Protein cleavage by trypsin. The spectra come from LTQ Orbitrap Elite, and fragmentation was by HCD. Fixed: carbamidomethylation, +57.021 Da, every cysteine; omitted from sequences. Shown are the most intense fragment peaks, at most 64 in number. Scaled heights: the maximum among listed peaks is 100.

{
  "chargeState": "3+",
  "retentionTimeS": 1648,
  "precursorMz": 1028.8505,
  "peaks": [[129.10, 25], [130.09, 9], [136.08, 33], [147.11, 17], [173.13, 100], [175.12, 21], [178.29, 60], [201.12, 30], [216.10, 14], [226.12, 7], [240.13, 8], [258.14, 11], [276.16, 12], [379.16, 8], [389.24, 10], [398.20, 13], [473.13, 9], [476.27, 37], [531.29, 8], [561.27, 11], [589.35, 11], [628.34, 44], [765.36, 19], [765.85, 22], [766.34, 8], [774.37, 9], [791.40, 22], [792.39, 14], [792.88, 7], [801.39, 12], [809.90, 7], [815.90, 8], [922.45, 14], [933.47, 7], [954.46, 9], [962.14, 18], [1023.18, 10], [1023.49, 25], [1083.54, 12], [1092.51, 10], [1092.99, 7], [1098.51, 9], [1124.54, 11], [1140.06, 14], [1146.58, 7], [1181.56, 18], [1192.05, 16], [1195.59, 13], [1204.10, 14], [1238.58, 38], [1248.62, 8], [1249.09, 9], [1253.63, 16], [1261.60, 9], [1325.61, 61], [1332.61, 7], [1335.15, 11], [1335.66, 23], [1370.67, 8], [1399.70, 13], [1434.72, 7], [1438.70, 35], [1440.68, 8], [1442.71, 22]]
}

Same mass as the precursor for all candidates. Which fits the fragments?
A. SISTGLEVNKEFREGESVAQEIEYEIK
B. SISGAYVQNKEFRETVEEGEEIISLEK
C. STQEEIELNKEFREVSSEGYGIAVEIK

B: SISGAYVQNKEFRETVEEGEEIISLEK. The number of matched b and y ions is 4 for A, 15 for B and 2 for C.

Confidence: 99%
Peak labels: y1-H2O = 129.10, y1-NH3 = 130.09, immonium Y = 136.08, y1 = 147.11, a2 = 173.13, b2 = 201.12, internal-SGA = 216.10, y2-H2O = 258.14, y2 = 276.16, internal-SGAY = 379.16, y3 = 389.24, b5-H2O = 398.20, y4 = 476.27, b6-H2O = 561.27, y5 = 589.35, y25+++ = 962.14, p-NH3+++ = 1023.18, y19++ = 1140.06, y10 = 1146.58, b21++ = 1192.05, y20-NH3++ = 1195.59, y20++ = 1204.10, b22++ = 1248.62, y21++ = 1253.63, y22++ = 1335.15, y22++ isotope = 1335.66, y23++ = 1370.67, y25++ = 1442.71